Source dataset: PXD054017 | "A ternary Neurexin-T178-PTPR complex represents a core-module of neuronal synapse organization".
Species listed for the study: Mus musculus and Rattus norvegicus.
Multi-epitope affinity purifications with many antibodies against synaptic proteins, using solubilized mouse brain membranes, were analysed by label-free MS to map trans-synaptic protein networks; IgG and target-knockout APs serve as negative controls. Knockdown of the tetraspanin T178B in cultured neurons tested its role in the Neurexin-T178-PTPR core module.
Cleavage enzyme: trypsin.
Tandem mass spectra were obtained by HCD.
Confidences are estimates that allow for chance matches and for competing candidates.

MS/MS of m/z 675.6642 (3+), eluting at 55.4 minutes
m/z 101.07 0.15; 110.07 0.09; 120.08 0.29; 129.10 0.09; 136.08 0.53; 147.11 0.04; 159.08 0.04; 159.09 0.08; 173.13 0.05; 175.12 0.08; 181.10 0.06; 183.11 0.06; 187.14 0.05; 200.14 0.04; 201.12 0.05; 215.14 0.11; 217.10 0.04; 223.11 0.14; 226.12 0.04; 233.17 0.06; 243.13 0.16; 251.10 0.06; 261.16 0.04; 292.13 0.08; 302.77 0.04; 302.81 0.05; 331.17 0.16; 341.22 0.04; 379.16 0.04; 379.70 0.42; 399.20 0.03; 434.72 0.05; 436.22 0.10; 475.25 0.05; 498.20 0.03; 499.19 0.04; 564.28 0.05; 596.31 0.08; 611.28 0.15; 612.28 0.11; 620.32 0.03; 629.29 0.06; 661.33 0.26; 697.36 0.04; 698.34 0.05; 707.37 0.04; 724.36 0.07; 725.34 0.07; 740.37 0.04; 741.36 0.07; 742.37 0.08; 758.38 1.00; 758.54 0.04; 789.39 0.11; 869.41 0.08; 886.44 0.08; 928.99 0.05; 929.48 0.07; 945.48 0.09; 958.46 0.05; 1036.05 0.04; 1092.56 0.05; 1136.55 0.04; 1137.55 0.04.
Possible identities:
1. EGSQNLLFSYQPPQSSSR [confident]
Modified residues: none
Formula: C87H133N25O31
Calculated mass: 2023.9599 Da
Precursor mass error: +5.3 ppm
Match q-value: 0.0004
Order not fixed by the main ion series: E1-L6, S9-Y10
Peak labels:
m/z 101.07 0.15 (imm Q); 110.07 0.09 (n/a); 120.08 0.29 (imm F); 129.10 0.09 (n/a); 136.08 0.53 (imm Y); 147.11 0.04 (n/a); 159.08 0.04 (a(2)); 159.09 0.08 (n/a); 173.13 0.05 (n/a); 175.12 0.08 (y(1)); 181.10 0.06 (n/a); 183.11 0.06 (n/a); 187.14 0.05 (n/a); 200.14 0.04 (n/a); 201.12 0.05 (n/a); 215.14 0.11 (n/a); 217.10 0.04 (n/a); 223.11 0.14 (internal SY-CO); 226.12 0.04 (n/a); 233.17 0.06 (internal LF-CO); 243.13 0.16 (n/a); 251.10 0.06 (internal SY); 261.16 0.04 (internal LF); 292.13 0.08 (internal YQ); 302.77 0.04 (n/a); 302.81 0.05 (n/a); 331.17 0.16 (y(6)++); 341.22 0.04 (internal NLL); 379.16 0.04 (internal SYQ); 379.70 0.42 (y(7)++); 399.20 0.03 (n/a); 434.72 0.05 (y(8)-H2O++); 436.22 0.10 (y(4)); 475.25 0.05 (n/a); 498.20 0.03 (b(5)-H2O); 499.19 0.04 (n/a); 564.28 0.05 (y(5)); 596.31 0.08 (n/a); 611.28 0.15 (b(6)-H2O); 612.28 0.11 (n/a); 620.32 0.03 (n/a); 629.29 0.06 (b(6)); 661.33 0.26 (y(6)); 697.36 0.04 (n/a); 698.34 0.05 (n/a); 707.37 0.04 (n/a); 724.36 0.07 (b(7)-H2O); 725.34 0.07 (b(7)-NH3); 740.37 0.04 (y(7)-H2O); 741.36 0.07 (n/a); 742.37 0.08 (b(7)); 758.38 1.00 (y(7)); 758.54 0.04 (n/a); 789.39 0.11 (n/a); 869.41 0.08 (y(8)-NH3); 886.44 0.08 (y(8)); 928.99 0.05 (n/a); 929.48 0.07 (n/a); 945.48 0.09 (n/a); 958.46 0.05 (b(9)-H2O); 1036.05 0.04 (n/a); 1092.56 0.05 (n/a); 1136.55 0.04 (y(10)); 1137.55 0.04 (y(10) isotope).